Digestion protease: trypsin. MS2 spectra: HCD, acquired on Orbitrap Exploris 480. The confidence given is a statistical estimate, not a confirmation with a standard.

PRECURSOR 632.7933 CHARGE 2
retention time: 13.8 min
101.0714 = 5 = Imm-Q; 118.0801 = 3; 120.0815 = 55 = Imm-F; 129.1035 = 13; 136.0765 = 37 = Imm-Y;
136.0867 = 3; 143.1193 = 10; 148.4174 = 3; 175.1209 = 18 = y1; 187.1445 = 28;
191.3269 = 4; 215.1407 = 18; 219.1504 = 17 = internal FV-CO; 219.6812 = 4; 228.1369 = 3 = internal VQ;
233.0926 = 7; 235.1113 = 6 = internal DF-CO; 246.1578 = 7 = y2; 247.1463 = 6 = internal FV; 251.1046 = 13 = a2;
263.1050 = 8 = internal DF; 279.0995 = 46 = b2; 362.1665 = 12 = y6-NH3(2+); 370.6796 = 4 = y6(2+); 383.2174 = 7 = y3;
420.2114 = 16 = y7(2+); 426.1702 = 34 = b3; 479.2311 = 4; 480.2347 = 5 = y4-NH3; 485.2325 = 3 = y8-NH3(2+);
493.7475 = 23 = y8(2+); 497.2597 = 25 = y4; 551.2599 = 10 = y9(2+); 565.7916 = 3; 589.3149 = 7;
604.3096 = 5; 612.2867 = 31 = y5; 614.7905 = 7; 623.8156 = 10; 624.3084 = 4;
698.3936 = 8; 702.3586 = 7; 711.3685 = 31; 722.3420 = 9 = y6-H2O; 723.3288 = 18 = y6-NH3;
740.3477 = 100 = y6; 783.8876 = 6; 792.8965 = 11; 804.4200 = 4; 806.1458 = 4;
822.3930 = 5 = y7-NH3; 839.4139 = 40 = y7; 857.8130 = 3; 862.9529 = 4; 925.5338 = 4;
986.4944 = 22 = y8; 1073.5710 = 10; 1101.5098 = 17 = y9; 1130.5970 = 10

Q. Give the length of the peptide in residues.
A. The peptide is 10 residues long.

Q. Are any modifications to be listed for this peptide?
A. No modification to report.

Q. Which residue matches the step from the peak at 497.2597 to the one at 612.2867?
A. The step is 115.0270; aspartate (D) has residue mass 115.0269 and matches it.

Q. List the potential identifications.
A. YDFVQDNHAR (99%)

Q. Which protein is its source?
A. dTDP-4-dehydrorhamnose 3,5-epimerase (rfbC, A0A4P6HKZ6, Solidesulfovibrio carbinolicus), residues 42 to 51.